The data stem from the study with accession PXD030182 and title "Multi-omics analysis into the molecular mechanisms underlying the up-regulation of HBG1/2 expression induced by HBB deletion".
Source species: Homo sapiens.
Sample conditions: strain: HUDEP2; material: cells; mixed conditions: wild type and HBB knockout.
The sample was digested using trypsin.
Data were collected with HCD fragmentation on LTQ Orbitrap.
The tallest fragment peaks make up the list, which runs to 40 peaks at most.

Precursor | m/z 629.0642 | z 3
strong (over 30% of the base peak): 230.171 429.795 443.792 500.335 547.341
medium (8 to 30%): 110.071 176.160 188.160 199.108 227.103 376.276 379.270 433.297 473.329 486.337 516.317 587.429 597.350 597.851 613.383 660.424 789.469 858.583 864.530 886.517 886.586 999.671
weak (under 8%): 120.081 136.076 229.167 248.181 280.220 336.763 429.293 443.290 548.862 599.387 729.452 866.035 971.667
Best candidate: [TMT6plex]-K[TMT6plex]LGELPEINGK[TMT6plex] [confident]
Modified residues: a TMT 6/10/11-plex tag on the N-terminus, a TMT 6/10/11-plex tag on K1 and a TMT 6/10/11-plex tag on K11
Error: +2.9 ppm
Share of listed intensity explained: 65%
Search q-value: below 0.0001
Measured neutral mass: 1884.171 Da
Residues the ladder does not order: L2-G3
Fragment matches: 199.108 -> PE-CO internal, 227.103 -> PE internal, 230.171 -> intact tag, 376.276 -> y1, 379.270 -> b3 2+, 433.297 -> y2, 443.792 -> b4 2+, 500.335 -> b5 2+, 547.341 -> y3, 548.862 -> b6 2+, 587.429 -> b1, 613.383 -> b7 2+, 660.424 -> y4, 789.469 -> y5, 858.583 -> a4, 886.517 -> y6, 886.586 -> b4, 971.667 -> a5, 999.671 -> b5